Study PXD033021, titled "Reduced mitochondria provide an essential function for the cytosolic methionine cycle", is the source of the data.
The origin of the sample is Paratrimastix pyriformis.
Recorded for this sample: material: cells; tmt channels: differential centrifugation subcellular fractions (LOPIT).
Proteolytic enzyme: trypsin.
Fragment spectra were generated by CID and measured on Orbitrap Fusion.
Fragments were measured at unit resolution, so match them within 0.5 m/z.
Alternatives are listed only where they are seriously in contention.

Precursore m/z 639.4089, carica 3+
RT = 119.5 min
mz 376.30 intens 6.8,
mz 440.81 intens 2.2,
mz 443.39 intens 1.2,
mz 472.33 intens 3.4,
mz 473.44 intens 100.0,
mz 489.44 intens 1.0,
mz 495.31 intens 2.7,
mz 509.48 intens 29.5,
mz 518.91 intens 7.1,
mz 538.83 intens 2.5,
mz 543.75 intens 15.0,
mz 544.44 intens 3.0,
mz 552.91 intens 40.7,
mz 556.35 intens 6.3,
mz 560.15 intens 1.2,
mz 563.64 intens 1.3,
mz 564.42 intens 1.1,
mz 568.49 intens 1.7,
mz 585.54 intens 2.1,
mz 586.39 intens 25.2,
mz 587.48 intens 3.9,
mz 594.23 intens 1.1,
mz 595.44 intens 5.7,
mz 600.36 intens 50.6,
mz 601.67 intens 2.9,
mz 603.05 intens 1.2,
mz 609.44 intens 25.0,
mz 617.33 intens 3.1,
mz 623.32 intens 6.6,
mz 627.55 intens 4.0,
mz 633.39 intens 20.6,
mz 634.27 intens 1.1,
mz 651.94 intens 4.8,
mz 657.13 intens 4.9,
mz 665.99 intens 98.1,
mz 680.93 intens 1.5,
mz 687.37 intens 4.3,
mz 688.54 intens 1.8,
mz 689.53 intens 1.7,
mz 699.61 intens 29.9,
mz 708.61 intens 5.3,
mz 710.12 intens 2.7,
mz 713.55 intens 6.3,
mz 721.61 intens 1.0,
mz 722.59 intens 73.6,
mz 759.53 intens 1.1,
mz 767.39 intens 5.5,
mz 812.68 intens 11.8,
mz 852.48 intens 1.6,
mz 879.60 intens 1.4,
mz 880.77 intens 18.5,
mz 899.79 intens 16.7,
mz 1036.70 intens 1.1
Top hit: [+229.1629]-GGVLPNIHSILLPK[+229.1629]
Match probability: 0.99
Modifications: a TMT 6/10/11-plex tag on the N-terminus and a TMT 6/10/11-plex tag on K14
Molecular formula: C84[13C]8H156N20[15N]2O21
Bond coverage: 9 of 13
Precursor neutral mass: 1915.205 Da
Order taken from the database: G1-L4, P5-N6
Assigned peaks: y1 = 376.30, b7++ = 440.81, y2 = 473.44, b8++ = 509.48, y7++ = 518.91, b9++ = 552.91, b4 = 556.35, y3 = 586.39, y3 M+1 = 587.48, b10-H2O++ = 600.36, b10++ = 609.44, b11++ = 665.99, y4 = 699.61, b12-H2O++ = 713.55, b12++ = 722.59, b6 = 767.39, y5 = 812.68, b7 = 880.77, y6 = 899.79